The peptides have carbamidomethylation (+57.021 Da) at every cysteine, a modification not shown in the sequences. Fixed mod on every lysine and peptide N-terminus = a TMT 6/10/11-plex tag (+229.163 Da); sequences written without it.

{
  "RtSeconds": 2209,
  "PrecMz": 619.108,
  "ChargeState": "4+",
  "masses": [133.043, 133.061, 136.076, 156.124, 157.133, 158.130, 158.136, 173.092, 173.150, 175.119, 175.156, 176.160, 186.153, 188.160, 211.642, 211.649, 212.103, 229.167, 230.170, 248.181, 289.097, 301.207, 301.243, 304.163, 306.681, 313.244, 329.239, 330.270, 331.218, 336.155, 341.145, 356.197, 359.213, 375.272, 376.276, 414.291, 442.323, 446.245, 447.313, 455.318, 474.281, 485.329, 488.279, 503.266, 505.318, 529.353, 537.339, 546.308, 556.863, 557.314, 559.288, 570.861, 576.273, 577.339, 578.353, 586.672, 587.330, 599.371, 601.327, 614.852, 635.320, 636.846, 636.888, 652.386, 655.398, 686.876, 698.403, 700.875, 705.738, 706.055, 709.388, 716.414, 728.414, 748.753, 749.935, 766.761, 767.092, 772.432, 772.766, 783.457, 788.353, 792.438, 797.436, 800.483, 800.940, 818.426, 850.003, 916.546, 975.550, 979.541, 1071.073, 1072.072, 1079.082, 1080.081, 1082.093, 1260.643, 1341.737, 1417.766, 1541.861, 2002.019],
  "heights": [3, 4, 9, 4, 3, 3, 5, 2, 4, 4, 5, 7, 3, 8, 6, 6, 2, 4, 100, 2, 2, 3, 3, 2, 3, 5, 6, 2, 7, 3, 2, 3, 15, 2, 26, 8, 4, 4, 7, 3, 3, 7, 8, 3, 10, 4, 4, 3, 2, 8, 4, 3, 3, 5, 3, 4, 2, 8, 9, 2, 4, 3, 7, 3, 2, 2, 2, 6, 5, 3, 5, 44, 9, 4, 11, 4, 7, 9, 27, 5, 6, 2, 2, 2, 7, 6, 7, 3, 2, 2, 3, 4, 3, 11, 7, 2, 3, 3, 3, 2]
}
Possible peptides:
1) ESGDKPEAQKPNEK (0.99)
Elemental formula: C96[13C]16H185N23[15N]4O34
Theoretical neutral mass: 2472.3995 Da
Matched intensity: 45%
Cleavages seen: 10 of 13
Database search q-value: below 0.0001
Source protein: Hypoxia up-regulated protein 1 (Hyou1, Q9JKR6)
Protein's organism: Mus musculus
Precursor neutral mass: 2472.403 Da
What each peak is: y1 376.28, y2 505.32, y4 716.41, y5^2 537.34, y7^2 636.89, y9^2 749.94, y13^3 705.74, b1 359.21, b2 446.25, b3 503.27, b5 975.55, b5^2 488.28, b7^2 601.33, b8^2 636.85, b9^2 700.88, b10^3 586.67, y4-H2O 698.40, a1 331.22, precursor-NH3^4 614.85, int. PNE 341.15, int. KPEA 655.40, int. PEAQK 783.46, whole tag 230.17

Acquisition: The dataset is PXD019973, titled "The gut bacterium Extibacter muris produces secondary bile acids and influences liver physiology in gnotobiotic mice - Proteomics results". The sample derives from Mus musculus. Recorded for this sample: material: liver. The proteins had been digested by trypsin. Instrument = Q Exactive HF.